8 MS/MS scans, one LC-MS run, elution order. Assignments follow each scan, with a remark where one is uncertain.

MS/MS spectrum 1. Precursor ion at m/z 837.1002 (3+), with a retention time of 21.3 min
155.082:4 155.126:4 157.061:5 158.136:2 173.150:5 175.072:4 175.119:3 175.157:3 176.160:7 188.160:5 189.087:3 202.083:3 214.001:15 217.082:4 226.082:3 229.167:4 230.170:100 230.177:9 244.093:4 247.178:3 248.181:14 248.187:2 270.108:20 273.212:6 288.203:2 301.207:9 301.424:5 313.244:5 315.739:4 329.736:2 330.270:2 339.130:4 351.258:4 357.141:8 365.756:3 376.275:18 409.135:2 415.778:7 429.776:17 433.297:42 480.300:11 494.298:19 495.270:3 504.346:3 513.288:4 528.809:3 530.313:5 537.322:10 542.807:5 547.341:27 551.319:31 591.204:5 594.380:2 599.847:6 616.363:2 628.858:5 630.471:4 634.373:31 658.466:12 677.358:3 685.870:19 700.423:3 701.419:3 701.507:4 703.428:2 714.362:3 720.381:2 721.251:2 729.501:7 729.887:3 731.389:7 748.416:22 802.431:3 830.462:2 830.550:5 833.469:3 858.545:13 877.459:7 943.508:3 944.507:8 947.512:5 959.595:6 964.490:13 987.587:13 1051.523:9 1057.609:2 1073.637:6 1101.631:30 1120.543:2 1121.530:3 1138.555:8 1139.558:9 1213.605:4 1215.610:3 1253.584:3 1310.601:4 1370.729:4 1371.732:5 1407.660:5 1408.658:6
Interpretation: (+229.16)-AK(+229.16)AEENPGDSSSENSNGK(+229.16) selected as M+1
Estimated confidence: 99%
Fragment matches: 155.082 is internal PG; 157.061 is internal SS-H2O; 175.072 is internal SS; 189.087 is internal SE-CO; 202.083 is internal NS; 217.082 is internal SE; 226.082 is internal EN-H2O; 230.170 is intact tag; 244.093 is internal EN; 270.108 is internal PGD; 273.212 is a1; 301.207 is b1; 329.736 is b2^2+; 357.141 is internal PGDS; 376.275 is y1; 429.776 is b4^2+; 433.297 is y2; 494.298 is b5^2+; 530.313 is y3-NH3; 542.807 is b6-NH3^2+; 547.341 is y3; 551.319 is b6^2+; 599.847 is b7^2+; 616.363 is y4-H2O; 630.471 is a2; 634.373 is y4; 658.466 is b2; 677.358 is b9-NH3^2+; 685.870 is b9^2+; 701.507 is a3; 720.381 is b10-H2O^2+; 729.501 is b3; 731.389 is y5-NH3; 748.416 is y5; 830.550 is a4; 858.545 is b4; 877.459 is y6; 959.595 is a5; 964.490 is y7; 987.587 is b5; 1051.523 is y8; 1073.637 is a6; 1101.631 is b6; 1120.543 is y9-H2O; 1121.530 is y9-NH3; 1138.555 is y9; 1139.558 is y9 M+1; 1253.584 is y10; 1310.601 is y11; 1370.729 is b9; 1371.732 is b9 M+1; 1407.660 is y12; 1408.658 is y12 M+1

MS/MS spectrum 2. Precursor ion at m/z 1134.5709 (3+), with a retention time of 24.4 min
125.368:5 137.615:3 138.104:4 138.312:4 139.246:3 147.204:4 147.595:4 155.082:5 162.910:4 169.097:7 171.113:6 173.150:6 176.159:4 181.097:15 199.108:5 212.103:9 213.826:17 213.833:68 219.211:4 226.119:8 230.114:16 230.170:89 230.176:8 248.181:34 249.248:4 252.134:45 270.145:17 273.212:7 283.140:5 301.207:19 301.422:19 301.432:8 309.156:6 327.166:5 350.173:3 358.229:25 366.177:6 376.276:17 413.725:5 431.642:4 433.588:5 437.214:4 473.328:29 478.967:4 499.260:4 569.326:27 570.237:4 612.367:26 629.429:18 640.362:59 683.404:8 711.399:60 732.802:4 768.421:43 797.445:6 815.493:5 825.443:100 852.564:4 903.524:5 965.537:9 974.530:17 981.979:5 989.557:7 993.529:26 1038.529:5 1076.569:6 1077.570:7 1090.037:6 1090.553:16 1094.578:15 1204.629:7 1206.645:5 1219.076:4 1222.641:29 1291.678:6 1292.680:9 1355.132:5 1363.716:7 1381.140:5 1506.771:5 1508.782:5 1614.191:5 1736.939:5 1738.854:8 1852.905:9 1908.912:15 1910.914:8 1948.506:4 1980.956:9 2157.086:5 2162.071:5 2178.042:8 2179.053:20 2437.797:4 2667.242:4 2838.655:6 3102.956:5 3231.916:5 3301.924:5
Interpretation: (+229.16)-AGPNAAGGPATQPTAGGGSGSGSASGSASSGERPK(+229.16) selected as M+2
Estimated confidence: 99%
Fragment matches: 155.082 is internal GP; 169.097 is internal PA; 171.113 is internal PT-CO; 181.097 is internal PT-H2O; 199.108 is internal PT; 212.103 is internal PN; 226.119 is internal QP; 230.114 is internal TQ; 230.170 is intact tag; 252.134 is internal PAT-H2O; 270.145 is internal PAT; 273.212 is a1; 283.140 is internal PNA; 301.207 is b1; 309.156 is internal TQP-H2O; 327.166 is internal TQP; 358.229 is b2; 376.276 is y1; 473.328 is y2; 569.326 is b4; 612.367 is a5; 629.429 is y3; 640.362 is b5; 683.404 is a6; 711.399 is b6; 768.421 is b7; 797.445 is a8; 815.493 is y5; 825.443 is b8; 965.537 is a10; 989.557 is y7; 993.529 is b10; 1076.569 is b11-H2O; 1077.570 is b11-H2O M+1; 1094.578 is b11; 1222.641 is b12; 1291.678 is y11; 1292.680 is y11 M+1; 1506.771 is y14; 1908.912 is y20; 2178.042 is y23; 2179.053 is y23 M+1

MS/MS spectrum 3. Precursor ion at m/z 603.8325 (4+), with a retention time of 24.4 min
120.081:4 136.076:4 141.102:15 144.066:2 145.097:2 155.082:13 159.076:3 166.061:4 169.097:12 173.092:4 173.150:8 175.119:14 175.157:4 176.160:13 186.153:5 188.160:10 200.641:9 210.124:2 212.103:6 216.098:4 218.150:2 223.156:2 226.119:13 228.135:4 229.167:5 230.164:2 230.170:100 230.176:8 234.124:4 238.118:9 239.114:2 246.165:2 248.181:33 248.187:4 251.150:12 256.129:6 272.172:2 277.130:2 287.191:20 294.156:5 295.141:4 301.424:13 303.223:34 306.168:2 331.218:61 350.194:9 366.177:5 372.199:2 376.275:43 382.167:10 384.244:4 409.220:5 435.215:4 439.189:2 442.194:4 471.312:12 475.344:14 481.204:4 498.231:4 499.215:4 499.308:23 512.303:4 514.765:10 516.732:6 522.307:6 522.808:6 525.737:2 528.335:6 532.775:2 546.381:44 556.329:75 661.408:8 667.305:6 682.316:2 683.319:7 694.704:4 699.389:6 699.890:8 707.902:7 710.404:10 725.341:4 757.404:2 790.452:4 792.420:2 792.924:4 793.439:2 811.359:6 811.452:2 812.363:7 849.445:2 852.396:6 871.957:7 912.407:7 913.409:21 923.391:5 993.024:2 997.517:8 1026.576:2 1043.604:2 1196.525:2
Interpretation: (+229.16)-TPAGPGTADSQRPREDAVK(+229.16) selected as M+1
Estimated confidence: 99%
Fragment matches: 212.103 is internal GPG; 226.119 is internal PAG; 230.170 is intact tag; 238.118 is internal PGT-H2O; 256.129 is internal PGT; 303.223 is a1; 331.218 is b1; 372.199 is internal SQR; 376.275 is y1; 442.194 is internal PGTAD; 471.312 is a3; 475.344 is y2; 498.231 is internal PRED; 499.308 is b3; 522.307 is y7^2+; 522.808 is y7^2+ M+1; 528.335 is a4; 546.381 is y3; 556.329 is b4; 661.408 is y4; 699.389 is y10-NH3^2+; 699.890 is y10-NH3^2+ M+1; 707.902 is y10^2+; 710.404 is b6; 790.452 is y5; 792.420 is y12-NH3^2+; 792.924 is y12-NH3^2+ M+1; 793.439 is b7-H2O; 811.452 is b7; 997.517 is b9; 1026.576 is y7-NH3; 1043.604 is y7

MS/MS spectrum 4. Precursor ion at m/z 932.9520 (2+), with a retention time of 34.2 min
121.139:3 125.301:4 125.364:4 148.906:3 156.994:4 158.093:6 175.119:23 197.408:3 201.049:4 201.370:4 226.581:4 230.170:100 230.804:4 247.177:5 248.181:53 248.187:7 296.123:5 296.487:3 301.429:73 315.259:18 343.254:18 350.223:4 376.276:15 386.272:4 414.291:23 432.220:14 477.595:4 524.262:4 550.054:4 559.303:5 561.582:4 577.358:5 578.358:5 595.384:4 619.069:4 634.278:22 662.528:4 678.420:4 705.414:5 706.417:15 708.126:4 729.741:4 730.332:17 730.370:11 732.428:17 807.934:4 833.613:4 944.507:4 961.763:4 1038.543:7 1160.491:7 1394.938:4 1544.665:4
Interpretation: (+229.16)-IAYQPPSEDSDQER selected as M+1
Estimated confidence: 99%
Fragment matches: 158.093 is y1-NH3; 175.119 is y1; 230.170 is intact tag; 315.259 is a1; 343.254 is b1; 414.291 is b2; 432.220 is y3; 577.358 is b3; 578.358 is b3 M+1; 634.278 is y5; 705.414 is b4; 706.417 is b4 M+1

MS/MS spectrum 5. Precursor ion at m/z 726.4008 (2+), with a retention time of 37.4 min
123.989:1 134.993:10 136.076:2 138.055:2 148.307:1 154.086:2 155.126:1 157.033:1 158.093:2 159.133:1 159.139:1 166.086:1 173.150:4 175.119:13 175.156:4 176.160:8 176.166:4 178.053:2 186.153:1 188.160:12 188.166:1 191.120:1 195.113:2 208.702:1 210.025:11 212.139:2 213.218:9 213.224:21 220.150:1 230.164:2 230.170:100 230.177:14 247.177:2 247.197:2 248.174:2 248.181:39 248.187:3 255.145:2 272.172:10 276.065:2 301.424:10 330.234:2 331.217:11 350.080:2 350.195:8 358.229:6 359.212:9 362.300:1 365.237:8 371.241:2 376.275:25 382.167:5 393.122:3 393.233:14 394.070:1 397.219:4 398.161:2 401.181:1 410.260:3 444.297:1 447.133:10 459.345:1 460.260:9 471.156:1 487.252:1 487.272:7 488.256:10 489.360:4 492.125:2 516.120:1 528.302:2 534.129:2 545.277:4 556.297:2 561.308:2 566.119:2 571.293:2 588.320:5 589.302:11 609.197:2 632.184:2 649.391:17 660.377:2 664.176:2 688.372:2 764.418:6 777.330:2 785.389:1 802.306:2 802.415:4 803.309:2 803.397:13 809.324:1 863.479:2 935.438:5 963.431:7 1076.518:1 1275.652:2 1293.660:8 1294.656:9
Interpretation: (+229.16)-Q(+0.98)ETVDC(+57.02)LK(+229.16)
Estimated confidence: 85%
Fragment matches: 230.170 is intact tag; 331.217 is a1; 359.212 is b1; 376.275 is y1; 460.260 is a2; 488.256 is b2; 489.360 is y2; 561.308 is a3; 571.293 is b3-H2O; 589.302 is b3; 649.391 is y3; 660.377 is a4; 688.372 is b4; 764.418 is y4; 785.389 is b5-H2O; 803.397 is b5; 863.479 is y5; 935.438 is a6; 963.431 is b6; 1076.518 is b7

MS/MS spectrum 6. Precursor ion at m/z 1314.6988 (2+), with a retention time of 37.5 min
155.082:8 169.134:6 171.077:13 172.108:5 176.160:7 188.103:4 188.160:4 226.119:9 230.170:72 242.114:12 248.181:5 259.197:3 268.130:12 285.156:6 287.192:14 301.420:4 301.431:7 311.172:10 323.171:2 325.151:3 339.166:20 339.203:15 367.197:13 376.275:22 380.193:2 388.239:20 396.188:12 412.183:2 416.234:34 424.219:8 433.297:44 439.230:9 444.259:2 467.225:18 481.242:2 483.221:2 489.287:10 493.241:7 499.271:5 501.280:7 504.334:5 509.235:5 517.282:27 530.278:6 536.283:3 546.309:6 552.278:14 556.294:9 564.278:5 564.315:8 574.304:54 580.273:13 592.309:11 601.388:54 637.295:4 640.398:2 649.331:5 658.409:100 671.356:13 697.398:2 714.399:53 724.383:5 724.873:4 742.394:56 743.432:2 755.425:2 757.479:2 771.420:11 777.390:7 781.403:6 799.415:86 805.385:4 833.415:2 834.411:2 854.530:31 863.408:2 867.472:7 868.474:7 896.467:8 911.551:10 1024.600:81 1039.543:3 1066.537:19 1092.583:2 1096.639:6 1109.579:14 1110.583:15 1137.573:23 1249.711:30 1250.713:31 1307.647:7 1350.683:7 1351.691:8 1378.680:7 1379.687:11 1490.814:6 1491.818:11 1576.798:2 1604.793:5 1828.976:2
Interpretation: none found

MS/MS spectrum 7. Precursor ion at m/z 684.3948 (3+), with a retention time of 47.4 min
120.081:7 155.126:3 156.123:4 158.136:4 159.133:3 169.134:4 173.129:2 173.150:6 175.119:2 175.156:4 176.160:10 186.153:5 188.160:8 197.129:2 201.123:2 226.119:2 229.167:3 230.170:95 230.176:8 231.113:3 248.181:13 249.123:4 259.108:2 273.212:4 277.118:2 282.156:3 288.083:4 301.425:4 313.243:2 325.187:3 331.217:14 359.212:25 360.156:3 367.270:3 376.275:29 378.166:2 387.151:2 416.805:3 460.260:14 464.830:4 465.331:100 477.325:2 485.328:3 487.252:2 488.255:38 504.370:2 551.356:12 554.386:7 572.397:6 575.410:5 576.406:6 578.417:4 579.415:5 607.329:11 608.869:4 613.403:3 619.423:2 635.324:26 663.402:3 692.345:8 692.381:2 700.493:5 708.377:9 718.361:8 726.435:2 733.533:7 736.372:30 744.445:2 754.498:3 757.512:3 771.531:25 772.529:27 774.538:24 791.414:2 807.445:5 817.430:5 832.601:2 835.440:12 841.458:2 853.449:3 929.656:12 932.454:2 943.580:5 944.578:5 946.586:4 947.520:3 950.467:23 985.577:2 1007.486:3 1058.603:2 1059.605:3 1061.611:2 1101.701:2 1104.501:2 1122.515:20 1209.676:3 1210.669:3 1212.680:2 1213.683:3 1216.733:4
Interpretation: (+229.16)-EEFTVN(+0.98)GDPVK(+229.16)K(+229.16)
Estimated confidence: 99%
Fragment matches: 120.081 is immonium F; 169.134 is internal PV-CO; 173.129 is internal TV-CO; 197.129 is internal PV; 201.123 is internal TV; 230.170 is intact tag; 231.113 is internal FT-H2O; 249.123 is internal FT; 259.108 is internal EF-H2O; 277.118 is internal EF; 288.083 is internal N(+0.98)GD; 331.217 is a1; 359.212 is b1; 360.156 is internal EFT-H2O; 367.270 is y2^2+; 376.275 is y1; 378.166 is internal EFT; 387.151 is internal VN(+0.98)GD; 416.805 is y3^2+; 460.260 is a2; 465.331 is y4^2+; 488.255 is b2; 551.356 is y6^2+; 554.386 is internal PVK(+229.16); 607.329 is a3; 608.869 is y7^2+; 635.324 is b3; 708.377 is a4; 718.361 is b4-H2O; 733.533 is y2; 736.372 is b4; 807.445 is a5; 817.430 is b5-H2O; 832.601 is y3; 835.440 is b5; 929.656 is y4; 932.454 is b6-H2O; 950.467 is b6; 1007.486 is b7; 1101.701 is y6; 1104.501 is b8-H2O; 1122.515 is b8; 1216.733 is y7

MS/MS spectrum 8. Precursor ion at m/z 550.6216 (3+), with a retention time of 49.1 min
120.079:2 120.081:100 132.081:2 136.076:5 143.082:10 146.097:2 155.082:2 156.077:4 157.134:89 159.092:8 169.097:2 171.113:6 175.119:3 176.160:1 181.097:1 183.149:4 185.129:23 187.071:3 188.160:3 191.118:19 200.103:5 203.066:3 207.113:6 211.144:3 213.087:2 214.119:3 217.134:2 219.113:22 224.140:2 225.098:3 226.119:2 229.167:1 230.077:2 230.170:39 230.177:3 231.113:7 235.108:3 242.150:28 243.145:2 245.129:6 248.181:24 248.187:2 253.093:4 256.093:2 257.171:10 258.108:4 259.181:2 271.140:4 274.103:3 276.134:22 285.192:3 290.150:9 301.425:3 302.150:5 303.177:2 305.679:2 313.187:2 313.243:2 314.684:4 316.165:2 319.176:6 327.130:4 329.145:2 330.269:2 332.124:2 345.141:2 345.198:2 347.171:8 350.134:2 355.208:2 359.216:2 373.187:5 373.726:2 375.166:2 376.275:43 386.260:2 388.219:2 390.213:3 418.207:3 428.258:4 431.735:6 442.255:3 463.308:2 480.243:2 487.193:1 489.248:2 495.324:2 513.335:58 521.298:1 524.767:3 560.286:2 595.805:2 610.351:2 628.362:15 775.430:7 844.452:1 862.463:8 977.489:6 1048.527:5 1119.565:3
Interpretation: AIGAFAAADSFDHK(+229.16)
Estimated confidence: 99%
Fragment matches: 120.081 is immonium F; 143.082 is internal AA; 157.134 is a2; 171.113 is internal IG; 185.129 is b2; 187.071 is internal AD; 191.118 is internal AF-CO; 203.066 is internal DS; 207.113 is internal SF-CO; 214.119 is internal AAA; 219.113 is internal AF; 224.140 is b3-H2O; 225.098 is internal DH-CO; 230.170 is intact tag; 235.108 is internal SF; 242.150 is b3; 253.093 is internal DH; 256.093 is internal ADS-H2O; 257.171 is y2^2+; 258.108 is internal AAD; 274.103 is internal ADS; 276.134 is internal GAF; 285.192 is a4; 290.150 is internal AFA; 305.679 is y3-H2O^2+; 313.187 is b4; 314.684 is y3^2+; 329.145 is internal AAAD; 332.124 is internal DSF-H2O; 345.141 is internal AADS; 347.171 is internal GAFA; 350.134 is internal DSF; 376.275 is y1; 388.219 is y4^2+; 431.735 is y5^2+; 480.243 is y6-H2O^2+; 487.193 is internal SFDH; 489.248 is y6^2+; 495.324 is y2-H2O; 513.335 is y2; 524.767 is y7^2+; 560.286 is y8^2+; 595.805 is y9^2+; 610.351 is y3-H2O; 628.362 is y3; 775.430 is y4; 844.452 is y5-H2O; 862.463 is y5; 977.489 is y6; 1048.527 is y7; 1119.565 is y8

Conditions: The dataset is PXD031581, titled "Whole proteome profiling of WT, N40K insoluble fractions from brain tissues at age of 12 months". The sample was obtained from Mus musculus. The protein sample was treated with trypsin for digestion. How were the spectra acquired? On Q Exactive HF, using HCD.